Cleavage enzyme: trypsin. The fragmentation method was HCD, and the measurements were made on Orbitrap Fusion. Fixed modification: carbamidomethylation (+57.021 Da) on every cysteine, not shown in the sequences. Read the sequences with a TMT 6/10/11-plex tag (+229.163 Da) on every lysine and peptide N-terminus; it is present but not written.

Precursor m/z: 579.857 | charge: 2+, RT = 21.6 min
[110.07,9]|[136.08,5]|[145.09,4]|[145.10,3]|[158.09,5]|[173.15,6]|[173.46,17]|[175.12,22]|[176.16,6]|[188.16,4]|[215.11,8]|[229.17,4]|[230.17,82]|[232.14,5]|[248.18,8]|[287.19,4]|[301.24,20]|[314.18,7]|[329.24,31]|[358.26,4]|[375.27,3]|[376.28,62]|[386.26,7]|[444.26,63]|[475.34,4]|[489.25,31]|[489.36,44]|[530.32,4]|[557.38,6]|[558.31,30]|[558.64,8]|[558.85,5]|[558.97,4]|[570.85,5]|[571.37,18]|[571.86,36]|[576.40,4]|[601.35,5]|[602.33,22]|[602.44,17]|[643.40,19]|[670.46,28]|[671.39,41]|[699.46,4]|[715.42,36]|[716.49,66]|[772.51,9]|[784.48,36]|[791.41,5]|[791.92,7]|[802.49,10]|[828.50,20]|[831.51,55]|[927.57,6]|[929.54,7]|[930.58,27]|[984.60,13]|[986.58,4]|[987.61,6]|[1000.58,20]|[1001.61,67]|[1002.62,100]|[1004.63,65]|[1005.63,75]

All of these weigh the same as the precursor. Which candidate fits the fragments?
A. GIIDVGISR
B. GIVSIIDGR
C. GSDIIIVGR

GSDIIIVGR, labeled C.

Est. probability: 99%
Peak labels: y1 (175.12), y2 (232.14), y5 (557.38), y6 (670.46), b1 (287.19), b3 (489.25), b4 (602.33), b5 (715.42), b6 (828.50), b7 (927.57), b8 (984.60), y1-NH3 (158.09), y2-NH3 (215.11), y3-NH3 (314.18), precursor-H2O 2+ (570.85), whole tag (230.17)